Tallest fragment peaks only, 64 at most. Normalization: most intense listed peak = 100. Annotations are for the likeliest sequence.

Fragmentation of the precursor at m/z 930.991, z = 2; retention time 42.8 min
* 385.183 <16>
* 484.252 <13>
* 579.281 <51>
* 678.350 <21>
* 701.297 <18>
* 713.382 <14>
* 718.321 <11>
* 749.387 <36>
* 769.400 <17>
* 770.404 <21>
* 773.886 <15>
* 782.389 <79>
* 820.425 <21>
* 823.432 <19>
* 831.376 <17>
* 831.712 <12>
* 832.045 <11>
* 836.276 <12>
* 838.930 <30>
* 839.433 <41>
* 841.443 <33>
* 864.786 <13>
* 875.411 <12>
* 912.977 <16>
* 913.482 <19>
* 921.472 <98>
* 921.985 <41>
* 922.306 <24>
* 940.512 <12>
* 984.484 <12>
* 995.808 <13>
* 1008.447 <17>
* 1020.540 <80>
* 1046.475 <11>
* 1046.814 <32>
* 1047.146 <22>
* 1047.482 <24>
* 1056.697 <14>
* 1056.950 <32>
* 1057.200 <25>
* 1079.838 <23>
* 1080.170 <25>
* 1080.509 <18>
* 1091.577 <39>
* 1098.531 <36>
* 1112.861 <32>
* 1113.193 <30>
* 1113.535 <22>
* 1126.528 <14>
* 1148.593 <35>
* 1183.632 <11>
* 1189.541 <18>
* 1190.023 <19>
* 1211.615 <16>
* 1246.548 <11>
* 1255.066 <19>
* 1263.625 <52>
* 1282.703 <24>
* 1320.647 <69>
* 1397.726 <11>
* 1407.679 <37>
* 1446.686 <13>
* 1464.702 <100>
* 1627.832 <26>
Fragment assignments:
579.281	y5
678.350	y6
749.387	y7
820.425	y8
921.472	y9
1020.540	y10
1091.577	y11
1148.593	y12
1263.625	y13
1320.647	y14
1407.679	y15
1464.702	y16
782.389	y17++
838.930	y18++
713.382	b8
770.404	b9
841.443	b10
940.512	b11
1183.632	b14
1282.703	b15
1397.726	b16
1627.832	b18
1446.686	y16-H2O
823.432	b10-H2O
921.985	parent-H2O++
839.433	y18++ M+1
Candidate sequences:
- IAIVGSGN[+0.9840]GAVTAAVDMVSK [firm, 99%]
Molecular formula: C79H137N21O28S
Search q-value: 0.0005
Precursor neutral mass: 1859.967 Da
Order not fixed by the main ion series: I1-A2, M17-V18, S19-K20

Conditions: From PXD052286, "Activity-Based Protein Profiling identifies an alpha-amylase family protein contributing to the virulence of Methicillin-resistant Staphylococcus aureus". Material from Staphylococcus aureus was analysed. Live cells labelled with biotinylated probes (2 µM) or DMSO, lysed in RIPA, streptavidin enrichment, on-bead trypsin digestion, C18 cleanup; nanoLC C18 60 min gradient, Orbitrap Exploris 480 DDA Top20; Proteome Discoverer 2.5. Protease used: trypsin. The data were collected using CID fragmentation.